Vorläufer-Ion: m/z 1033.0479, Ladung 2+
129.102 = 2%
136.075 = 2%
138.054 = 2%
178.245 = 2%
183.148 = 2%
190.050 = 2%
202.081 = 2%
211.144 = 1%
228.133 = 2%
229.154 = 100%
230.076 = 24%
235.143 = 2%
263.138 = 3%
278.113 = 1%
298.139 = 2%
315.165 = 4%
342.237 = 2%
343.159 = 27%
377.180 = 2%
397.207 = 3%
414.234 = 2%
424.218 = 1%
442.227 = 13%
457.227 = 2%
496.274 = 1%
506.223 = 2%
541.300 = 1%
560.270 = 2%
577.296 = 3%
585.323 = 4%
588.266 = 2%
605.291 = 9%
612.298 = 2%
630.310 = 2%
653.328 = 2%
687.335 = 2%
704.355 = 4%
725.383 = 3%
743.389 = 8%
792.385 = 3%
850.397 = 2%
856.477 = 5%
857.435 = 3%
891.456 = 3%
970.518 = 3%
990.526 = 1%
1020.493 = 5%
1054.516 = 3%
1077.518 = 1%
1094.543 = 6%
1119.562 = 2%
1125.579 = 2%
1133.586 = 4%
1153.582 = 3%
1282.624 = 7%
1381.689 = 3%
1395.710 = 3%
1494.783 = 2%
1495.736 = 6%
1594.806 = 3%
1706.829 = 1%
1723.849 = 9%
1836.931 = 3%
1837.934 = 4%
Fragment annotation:
* 229.154 = y2 +PL
* 342.237 = y3 +I
* 230.076 = b2 +DN
* 343.159 = b3 +L
* 442.227 = b4 +V
* 605.291 = b5 +Y
* 704.355 = b6 +V
* 1094.543 = b9 +YNL
* 1495.736 = b13
* 1594.806 = b14 +V
* 1723.849 = b15 +E
* 1836.931 = b16 +I
* 211.144 = y2-H2O
* 424.218 = b4-H2O
* 588.266 = b5-NH3
* 687.335 = b6-NH3
* 850.397 = b7-NH3
* 1077.518 = b9-NH3
* 1706.829 = b15-NH3
* 202.081 = a2
* 315.165 = a3
* 414.234 = a4
* 577.296 = a5
* 228.133 = int NL
* 235.143 = int VY-CO
* 263.138 = int VY
* 278.113 = int YN
* 377.180 = int VYN
* 457.227 = int DVEI
* 136.075 = Imm-Y
* 1837.934 = b16+i
Candidate: DNLVYVYNLGTKDVEIPL [0.99]
Formula: C95H149N21O30; Error: +1.6 ppm; Share of listed intensity explained: 72%; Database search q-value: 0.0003; Source protein: Laminin subunit alpha-4 (LAMA4, Q16363); Position in protein: 902-919; Protein's organism: Homo sapiens; Precursor neutral mass: 2064.081 Da

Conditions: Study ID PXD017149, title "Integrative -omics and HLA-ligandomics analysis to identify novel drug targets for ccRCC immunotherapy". The sample was prepared from Homo sapiens. Sample conditions: material: tumor tissue; clinical group: clear cell renal cell carcinoma; extract: HLA class II peptides (Tü39 and L243 immunoprecipitation). Take into account that no protease digestion was applied to these peptides. Fragment spectra were generated by HCD and measured on LTQ Orbitrap.